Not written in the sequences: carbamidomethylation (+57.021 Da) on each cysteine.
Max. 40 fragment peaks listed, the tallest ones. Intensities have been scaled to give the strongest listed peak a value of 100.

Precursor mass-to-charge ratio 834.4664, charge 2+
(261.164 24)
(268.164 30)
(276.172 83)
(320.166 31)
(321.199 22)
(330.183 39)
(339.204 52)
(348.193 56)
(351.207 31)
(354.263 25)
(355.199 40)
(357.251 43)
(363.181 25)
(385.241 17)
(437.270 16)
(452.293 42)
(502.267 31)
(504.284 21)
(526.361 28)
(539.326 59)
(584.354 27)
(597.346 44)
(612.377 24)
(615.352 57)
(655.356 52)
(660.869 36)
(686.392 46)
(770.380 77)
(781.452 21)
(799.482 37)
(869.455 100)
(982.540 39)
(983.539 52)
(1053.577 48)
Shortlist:
1. LFSPGLAIVDEHLTR - confident, 99%
Theoretical neutral mass: 1666.9043 Da | Share of listed intensity explained: 67% | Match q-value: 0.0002 | Protein: Methionine S-methyltransferase (MMT1, Q9MBC2) | Location: 471-485 | Organism: Hordeum vulgare | Observed mass: 1666.918 Da
Peak assignments: b2+ 261.164, y2+ 276.172, b3-H2O+ 330.183, internal PGLA 339.204, b3+ 348.193, internal SPGL 355.199, internal PGLAI 452.293, b5+ 502.267, b6-H2O+ 597.346, b6+ 615.352, y5+ 655.356, y12++ 660.869, b7+ 686.392, y6+ 770.380, b8-H2O+ 781.452, b8+ 799.482, y7+ 869.455, y8+ 982.540, y9+ 1053.577

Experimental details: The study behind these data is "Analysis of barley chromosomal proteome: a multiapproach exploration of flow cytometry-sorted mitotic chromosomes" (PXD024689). Species of origin: Hordeum vulgare. Sample details: strain: Morex. The proteins were cleaved with trypsin. Acquisition instrument: maXis.